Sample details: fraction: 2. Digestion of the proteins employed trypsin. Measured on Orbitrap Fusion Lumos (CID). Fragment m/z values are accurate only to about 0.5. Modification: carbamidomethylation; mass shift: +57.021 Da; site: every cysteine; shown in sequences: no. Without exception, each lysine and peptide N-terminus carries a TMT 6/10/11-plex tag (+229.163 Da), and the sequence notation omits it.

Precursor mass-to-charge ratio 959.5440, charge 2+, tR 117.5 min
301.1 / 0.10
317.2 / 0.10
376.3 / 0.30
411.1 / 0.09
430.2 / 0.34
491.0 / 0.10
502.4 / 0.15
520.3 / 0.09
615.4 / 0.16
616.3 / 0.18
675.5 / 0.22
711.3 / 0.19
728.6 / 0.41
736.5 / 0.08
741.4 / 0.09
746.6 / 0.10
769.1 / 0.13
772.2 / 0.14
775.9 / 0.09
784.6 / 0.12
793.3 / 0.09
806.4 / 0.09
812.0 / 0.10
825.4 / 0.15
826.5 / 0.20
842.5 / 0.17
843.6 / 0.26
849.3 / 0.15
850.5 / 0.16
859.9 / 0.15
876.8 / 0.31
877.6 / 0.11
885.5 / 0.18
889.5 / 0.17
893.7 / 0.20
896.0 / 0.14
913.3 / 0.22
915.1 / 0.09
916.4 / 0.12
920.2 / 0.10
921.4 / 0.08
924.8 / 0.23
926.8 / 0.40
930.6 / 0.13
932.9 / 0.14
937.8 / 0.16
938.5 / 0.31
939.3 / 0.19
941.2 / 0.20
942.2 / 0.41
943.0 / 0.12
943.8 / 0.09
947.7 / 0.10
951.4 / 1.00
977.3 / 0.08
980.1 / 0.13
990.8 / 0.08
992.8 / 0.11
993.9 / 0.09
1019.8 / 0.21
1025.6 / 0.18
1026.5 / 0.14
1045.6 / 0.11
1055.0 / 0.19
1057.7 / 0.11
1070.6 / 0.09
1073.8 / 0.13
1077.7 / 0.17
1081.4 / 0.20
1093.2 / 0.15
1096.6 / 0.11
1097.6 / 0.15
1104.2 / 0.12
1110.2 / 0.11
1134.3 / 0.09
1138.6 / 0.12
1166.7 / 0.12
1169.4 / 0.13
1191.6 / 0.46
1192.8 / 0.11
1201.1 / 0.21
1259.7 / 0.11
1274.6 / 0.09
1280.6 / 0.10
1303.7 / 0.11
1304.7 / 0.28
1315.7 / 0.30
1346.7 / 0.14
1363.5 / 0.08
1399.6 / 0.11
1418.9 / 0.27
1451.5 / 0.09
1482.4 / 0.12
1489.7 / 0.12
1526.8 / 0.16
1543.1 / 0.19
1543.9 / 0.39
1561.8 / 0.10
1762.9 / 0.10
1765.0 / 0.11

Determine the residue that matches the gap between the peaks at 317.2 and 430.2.
Peak-to-peak difference 113.0; matches leucine or isoleucine (L/I), residue mass 113.1.

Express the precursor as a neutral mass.
1917.073 Da, the result of (m/z minus 1.00728) times 2.

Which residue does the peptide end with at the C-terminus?
Lysine [K].

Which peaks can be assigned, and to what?
376.3 (y1 +K), 1303.7 (y9), 317.2 (b1 +S), 430.2 (b2 +L), 615.4 (b4 +AN), 728.6 (b5 +L), 842.5 (b6 +N), 1166.7 (b9-17)

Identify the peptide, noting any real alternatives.
SLANLNLNNMLDK
ID confidence: 0.98

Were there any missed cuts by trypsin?
The peptide contains none.